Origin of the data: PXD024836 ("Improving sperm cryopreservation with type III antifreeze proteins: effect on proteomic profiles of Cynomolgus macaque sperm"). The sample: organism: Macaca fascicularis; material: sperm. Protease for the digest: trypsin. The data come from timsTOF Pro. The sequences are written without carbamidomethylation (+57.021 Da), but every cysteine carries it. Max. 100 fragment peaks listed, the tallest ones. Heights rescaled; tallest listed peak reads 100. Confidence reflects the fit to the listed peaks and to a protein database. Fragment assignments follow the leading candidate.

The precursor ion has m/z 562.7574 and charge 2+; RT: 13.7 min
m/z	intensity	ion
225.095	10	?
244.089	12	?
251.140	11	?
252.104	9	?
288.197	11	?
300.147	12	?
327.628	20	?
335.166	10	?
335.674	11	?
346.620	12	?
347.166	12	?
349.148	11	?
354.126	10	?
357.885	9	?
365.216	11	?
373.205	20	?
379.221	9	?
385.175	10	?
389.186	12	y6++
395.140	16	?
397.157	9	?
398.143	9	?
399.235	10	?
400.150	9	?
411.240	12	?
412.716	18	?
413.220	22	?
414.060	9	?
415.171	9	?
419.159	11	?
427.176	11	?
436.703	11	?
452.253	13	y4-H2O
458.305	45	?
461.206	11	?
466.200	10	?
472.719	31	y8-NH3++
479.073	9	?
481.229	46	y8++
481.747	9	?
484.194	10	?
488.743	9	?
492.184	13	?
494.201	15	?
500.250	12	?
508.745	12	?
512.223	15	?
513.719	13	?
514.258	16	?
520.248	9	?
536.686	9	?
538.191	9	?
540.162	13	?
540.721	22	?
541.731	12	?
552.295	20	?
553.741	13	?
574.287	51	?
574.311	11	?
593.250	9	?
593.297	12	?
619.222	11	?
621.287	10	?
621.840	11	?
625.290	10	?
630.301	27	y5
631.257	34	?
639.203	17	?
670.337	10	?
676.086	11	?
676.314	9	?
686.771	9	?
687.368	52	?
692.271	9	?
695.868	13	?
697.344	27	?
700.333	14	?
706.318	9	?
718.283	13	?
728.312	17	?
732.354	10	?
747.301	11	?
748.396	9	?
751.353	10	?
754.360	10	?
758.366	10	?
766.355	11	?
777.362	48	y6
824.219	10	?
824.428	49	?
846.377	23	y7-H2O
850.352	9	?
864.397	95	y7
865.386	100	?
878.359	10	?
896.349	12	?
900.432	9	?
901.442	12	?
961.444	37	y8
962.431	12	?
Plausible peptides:
  YPSFCVHSK (0.95)
Modifications: only the fixed ones | Formula: C51H73N13O14S | Precursor mass error: -10.5 ppm | Share of listed intensity explained: 20% | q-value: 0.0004 | Termini: one end was not made by the enzyme